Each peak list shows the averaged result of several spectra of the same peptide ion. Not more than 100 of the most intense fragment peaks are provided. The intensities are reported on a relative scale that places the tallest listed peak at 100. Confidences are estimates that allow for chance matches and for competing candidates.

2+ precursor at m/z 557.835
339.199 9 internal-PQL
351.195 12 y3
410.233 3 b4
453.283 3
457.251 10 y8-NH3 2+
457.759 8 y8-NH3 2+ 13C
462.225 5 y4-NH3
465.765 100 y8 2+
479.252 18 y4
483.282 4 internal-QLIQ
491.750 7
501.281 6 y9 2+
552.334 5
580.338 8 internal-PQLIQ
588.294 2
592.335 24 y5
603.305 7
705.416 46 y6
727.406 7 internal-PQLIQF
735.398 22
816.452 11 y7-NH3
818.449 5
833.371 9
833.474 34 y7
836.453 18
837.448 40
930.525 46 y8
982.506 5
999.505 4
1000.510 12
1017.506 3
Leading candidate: IAPQLIQFGK (confidence 99%)
Formula: C53H87N13O13
Intensity explained: 71%
Cleavages seen: 7 of 9
Residues the ladder does not order: F8-K10

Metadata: Sample from Zea mays. Fragmentation method: CID.